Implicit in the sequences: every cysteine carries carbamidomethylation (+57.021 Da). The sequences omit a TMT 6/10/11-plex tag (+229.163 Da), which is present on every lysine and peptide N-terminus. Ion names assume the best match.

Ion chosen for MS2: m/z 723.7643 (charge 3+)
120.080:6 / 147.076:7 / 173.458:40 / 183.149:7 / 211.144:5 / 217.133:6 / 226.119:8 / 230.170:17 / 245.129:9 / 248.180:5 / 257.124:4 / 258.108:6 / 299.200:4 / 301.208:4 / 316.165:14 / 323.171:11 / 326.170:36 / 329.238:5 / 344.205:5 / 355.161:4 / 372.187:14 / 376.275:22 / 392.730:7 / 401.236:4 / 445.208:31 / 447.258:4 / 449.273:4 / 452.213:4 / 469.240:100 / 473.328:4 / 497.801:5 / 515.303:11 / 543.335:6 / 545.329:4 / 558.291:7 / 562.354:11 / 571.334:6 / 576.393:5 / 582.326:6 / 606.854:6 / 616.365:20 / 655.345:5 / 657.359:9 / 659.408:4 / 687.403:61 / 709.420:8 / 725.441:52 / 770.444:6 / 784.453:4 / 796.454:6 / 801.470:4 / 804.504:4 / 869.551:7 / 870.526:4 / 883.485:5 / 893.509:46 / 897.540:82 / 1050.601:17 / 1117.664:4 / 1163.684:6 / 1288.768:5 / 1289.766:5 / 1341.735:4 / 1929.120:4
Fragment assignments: y1 (376.275), y2 (562.354), y3 (709.420), y4 (796.454), y5 (893.509), y5++ (447.258), b1 (301.208), b3 (515.303), b5 (725.441), b8 (1050.601), b9 (1163.684), y2-NH3 (545.329), PLD internal (326.170), immonium F (120.080), whole tag (230.170)
Top hit: ADVPLPLDLLPSFWK
Confidence: confident
PTMs: only the fixed ones; Molecular formula: C100[13C]8H167N19[15N]2O25; Calculated mass: 2168.2651 Da; Precursor mass error: +2.7 ppm; Intensity explained: 30%; Bonds covered: 10 of 14; Organism: Homo sapiens; Neutral mass: 2168.271 Da
Another precursor seems to contribute: VVDVLDSIK, charge 2, m/z 723.46; its peaks: b3 (543.335), y3 (576.393), y5 (804.504), y8 (1117.664)

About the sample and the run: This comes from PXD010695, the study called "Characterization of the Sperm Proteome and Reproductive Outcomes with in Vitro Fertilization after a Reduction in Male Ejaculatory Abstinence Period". Organism: Homo sapiens. Proteolysis: trypsin. The peptide ions were fragmented by HCD; the mass spectrometer was Orbitrap Fusion.